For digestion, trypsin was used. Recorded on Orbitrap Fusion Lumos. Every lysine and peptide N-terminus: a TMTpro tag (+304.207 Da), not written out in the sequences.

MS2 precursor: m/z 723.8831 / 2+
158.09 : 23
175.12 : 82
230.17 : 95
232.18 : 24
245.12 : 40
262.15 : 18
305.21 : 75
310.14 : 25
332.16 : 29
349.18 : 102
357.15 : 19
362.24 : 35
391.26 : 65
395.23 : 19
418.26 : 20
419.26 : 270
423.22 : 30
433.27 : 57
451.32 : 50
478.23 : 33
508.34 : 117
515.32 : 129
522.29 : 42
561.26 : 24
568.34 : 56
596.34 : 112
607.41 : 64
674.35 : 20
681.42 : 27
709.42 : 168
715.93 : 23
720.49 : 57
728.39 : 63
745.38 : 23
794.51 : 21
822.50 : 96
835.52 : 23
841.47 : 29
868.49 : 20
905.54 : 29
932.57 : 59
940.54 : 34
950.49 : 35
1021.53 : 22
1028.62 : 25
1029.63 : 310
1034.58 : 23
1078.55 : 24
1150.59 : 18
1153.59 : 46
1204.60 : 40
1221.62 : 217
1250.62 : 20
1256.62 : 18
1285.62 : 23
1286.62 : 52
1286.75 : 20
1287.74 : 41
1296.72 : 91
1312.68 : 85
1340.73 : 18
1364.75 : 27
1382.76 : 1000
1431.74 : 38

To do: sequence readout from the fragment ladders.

The precursor at m/z 723.8831, charge 2+, has a neutral mass of 1445.752 Da.

With water plus a proton (19.018) as the starting point, the y ladder from the C-terminus reads:
y1 175.12: +156.10 = R
y2 262.15: +87.03 = S
y3 349.18: +87.03 = S
y4 478.23: +129.05 = E
Mass difference, last y ion to MH+: 968.53 = a stretch that the mass alone does not identify

Here is the b series, read from the N-terminus and starting from a proton (1.007):
b1 362.24: +361.23 = G with the terminal +304.21
b2 433.27: +71.03 = A
b3 596.34: +163.07 = Y
b4 709.42: +113.08 = L/I
b5 822.50: +113.08 = L/I

b 822.50 plus y 478.23 differs from the neutral mass plus two protons by 147.04 = M(+15.99)

GAYLLM(+15.99)ESSR matches; calculated mass 1445.751 Da. The masses do not tell L from I, so that choice is not read from the ladders.

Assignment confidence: 0.99
Labelled peaks: 709.42 b4; 596.34 b3; 349.18 y3; 822.50 b5; 175.12 y1; 305.21 cleaved tag; 433.27 b2; 568.34 a3; 245.12 y2-NH3; 362.24 b1; 950.49 y8-CH4SO; 478.23 y4; 332.16 y3-NH3; 905.54 b6-CH4SO; 681.42 a4; 561.26 y5-CH4SO; 1034.58 b7-CH4SO; 158.09 y1-NH3; 1021.53 y9-CH4SO; 794.51 a5; 262.15 y2